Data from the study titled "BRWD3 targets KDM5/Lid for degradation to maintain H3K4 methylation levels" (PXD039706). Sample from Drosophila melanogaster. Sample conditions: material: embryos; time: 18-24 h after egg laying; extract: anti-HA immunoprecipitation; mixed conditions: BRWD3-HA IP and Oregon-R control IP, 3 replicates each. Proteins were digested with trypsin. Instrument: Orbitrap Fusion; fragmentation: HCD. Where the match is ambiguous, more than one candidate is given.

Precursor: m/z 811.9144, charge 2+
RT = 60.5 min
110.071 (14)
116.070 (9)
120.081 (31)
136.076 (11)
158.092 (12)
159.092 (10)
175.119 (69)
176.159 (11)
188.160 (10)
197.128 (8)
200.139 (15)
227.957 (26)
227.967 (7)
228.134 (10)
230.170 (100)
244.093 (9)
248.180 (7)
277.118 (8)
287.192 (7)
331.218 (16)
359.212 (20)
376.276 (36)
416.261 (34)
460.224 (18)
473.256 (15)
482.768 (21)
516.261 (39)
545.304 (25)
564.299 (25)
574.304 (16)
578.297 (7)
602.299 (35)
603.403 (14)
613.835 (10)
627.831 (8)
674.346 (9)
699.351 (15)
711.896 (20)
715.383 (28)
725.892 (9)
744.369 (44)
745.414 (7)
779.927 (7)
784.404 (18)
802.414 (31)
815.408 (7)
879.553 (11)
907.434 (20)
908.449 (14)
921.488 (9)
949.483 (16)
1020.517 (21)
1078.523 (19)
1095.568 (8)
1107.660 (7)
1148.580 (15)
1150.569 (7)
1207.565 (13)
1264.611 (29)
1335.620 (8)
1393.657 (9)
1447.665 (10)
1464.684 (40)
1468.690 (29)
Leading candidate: [+229.1629]-ENELSFEEGAIR (prob. 0.99)
Mods: a TMT 6/10/11-plex tag on the N-terminus
Molecular formula: C67[13C]4H112N17[15N]O25
Calculated mass: 1621.8151 Da
Share of listed intensity explained: 46%
Bond coverage: 10 of 11
Fragment ions: y1 = 175.119, y4 = 416.261, y5 = 545.304, y6 = 674.346, y8 = 908.449, y10 = 1150.569, b1 = 359.212, b2 = 473.256, b3 = 602.299, b4 = 715.383, b5 = 802.414, b6 = 949.483, b7 = 1078.523, b8 = 1207.565, b10 = 1335.620, y1-NH3 = 158.092, b5-H2O = 784.404, a1 = 331.218, a3 = 574.304, a6 = 921.488, immonium F = 120.081, cleaved tag = 230.170